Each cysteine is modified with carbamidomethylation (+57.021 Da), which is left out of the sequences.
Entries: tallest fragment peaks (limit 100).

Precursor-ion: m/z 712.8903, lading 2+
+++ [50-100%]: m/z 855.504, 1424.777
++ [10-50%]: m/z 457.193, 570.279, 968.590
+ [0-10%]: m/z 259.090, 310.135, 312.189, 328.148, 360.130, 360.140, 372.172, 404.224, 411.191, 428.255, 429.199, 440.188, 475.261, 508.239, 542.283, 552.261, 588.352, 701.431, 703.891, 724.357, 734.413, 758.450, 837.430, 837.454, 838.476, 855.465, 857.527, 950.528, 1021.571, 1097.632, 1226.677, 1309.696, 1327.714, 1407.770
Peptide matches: {"PTEEIPGLIAAGTR": 0.99}
Modifications: none
Elemental formula: C62H105N17O21
Theoretical neutral mass: 1423.7671 Da
Precursor error: -0.7 ppm
Intensity explained: 95%
Cleavages seen: 10 of 13
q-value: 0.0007
Species: Flavobacterium johnsoniae
Observed mass: 1423.766 Da
Residues whose order the peaks leave open: A11-R14
Peak annotations:
404.224  y_4
475.261  y_5 +A
588.352  y_6 +I
701.431  y_7 +L
758.450  y_8 +G
855.504  y_9 +P
428.255  y_9²⁺
968.590  y_10 +I
1097.632  y_11 +E
1226.677  y_12 +E
1327.714  y_13 +T
328.148  b_3 +PTE
457.193  b_4 +E
570.279  b_5 +I
724.357  b_7 +PG
837.430  b_8 +L
950.528  b_9 +I
1021.571  b_10 +A
838.476  y_9-NH3
1309.696  y_13-H2O
310.135  b_3-H2O
552.261  b_5-H2O
429.199  a_4
542.283  a_5
703.891  precursor-H2O²⁺
1424.777  precursor
259.090  EE internal
360.140  TEE internal

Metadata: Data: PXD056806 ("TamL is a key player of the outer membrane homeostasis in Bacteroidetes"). The biological source of the sample is Flavobacterium johnsoniae. The sample: medium: CYE medium. Digestion was done with trypsin. MS/MS acquired on timsTOF Pro.